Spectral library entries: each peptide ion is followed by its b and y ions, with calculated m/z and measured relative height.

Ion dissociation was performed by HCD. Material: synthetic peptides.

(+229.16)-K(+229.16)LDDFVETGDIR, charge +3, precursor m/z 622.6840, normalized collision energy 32
-----
1) 175.12 60 (y1)
2) 288.20 970 (y2)
3) 294.22 20 (b1^2)
4) 350.76 20 (b2^2)
5) 408.27 200 (b3^2)
6) 465.79 310 (b4^2)
7) 539.32 90 (b5^2)
8) 561.30 30 (y5)
9) 588.86 130 (b6^2)
10) 653.38 180 (b7^2)
11) 690.34 30 (y6)
12) 703.90 50 (b8^2)
13) 732.41 20 (b9^2)
14) 789.41 90 (y7)
15) 789.92 1000 (b10^2)
16) 846.47 20 (b11^2)
17) 936.48 60 (y8)
18) 1051.51 40 (y9)
-----

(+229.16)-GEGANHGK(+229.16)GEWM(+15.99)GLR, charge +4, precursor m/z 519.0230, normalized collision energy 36
-----
1) 175.12 229 (y1)
2) 287.19 24 (b1)
3) 288.20 12 (y2)
4) 345.22 84 (y3)
5) 398.20 169 (b6^2)
6) 403.90 108 (b8^3)
7) 416.23 120 (b2)
8) 422.90 84 (b9^3)
9) 426.71 108 (b7^2)
10) 465.92 241 (b10^3)
11) 472.59 193 (y10^3)
12) 473.26 289 (b3)
13) 492.26 48 (y4)
14) 510.60 12 (y11^3)
15) 527.94 72 (b11^3)
16) 544.29 398 (b4)
17) 553.29 12 (y13^3)
18) 576.96 24 (b12^3)
19) 595.96 60 (b13^3)
20) 596.30 60 (y14^3)
21) 605.34 12 (b8^2)
22) 611.33 96 (y8^2)
23) 633.66 36 (b14^3)
24) 633.85 12 (b9^2)
25) 639.84 482 (y9^2)
26) 658.34 1000 (b5)
27) 678.34 60 (y5)
28) 698.37 60 (b10^2)
29) 708.37 96 (y10^2)
30) 765.40 24 (y11^2)
31) 791.41 12 (b11^2)
32) 795.39 12 (b6)
33) 807.38 12 (y6)
34) 852.42 12 (b7)
35) 864.40 60 (y7)
-----

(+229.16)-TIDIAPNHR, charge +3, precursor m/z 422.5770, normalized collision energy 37
-----
1) 175.12 370 (y1)
2) 262.14 130 (y4^2)
3) 297.66 20 (y5^2)
4) 312.18 80 (y2)
5) 331.22 70 (b1)
6) 426.22 130 (y3)
7) 444.30 90 (b2)
8) 523.27 550 (y4)
9) 546.31 20 (b8^2)
10) 559.33 1000 (b3)
11) 594.31 90 (y5)
12) 672.41 180 (b4)
13) 707.39 20 (y6)
14) 743.45 30 (b5)
-----

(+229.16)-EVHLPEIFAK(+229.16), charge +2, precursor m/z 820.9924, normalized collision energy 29
-----
1) 359.21 130 (b1)
2) 376.28 90 (y1)
3) 447.31 70 (y2)
4) 458.28 190 (b2)
5) 592.36 40 (y8^2)
6) 594.38 90 (y3)
7) 595.34 310 (b3)
8) 641.89 40 (y9^2)
9) 707.47 70 (y4)
10) 708.42 740 (b4)
11) 836.51 10 (y5)
12) 933.56 1000 (y6)
13) 1046.64 140 (y7)
14) 1183.70 170 (y8)
15) 1194.67 40 (b8)
16) 1265.71 30 (b9)
17) 1282.77 70 (y9)
-----

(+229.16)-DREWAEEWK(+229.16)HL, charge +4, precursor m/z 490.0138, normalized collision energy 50
-----
1) 132.10 162 (y1)
2) 251.15 1000 (b2^2)
3) 269.16 818 (y2)
4) 315.67 434 (b3^2)
5) 345.20 858 (b1)
6) 408.71 323 (b4^2)
7) 444.23 434 (b5^2)
8) 508.75 959 (b6^2)
9) 573.27 545 (b7^2)
10) 816.42 101 (b4)
11) 1016.50 252 (b6)
12) 1145.54 151 (b7)
-----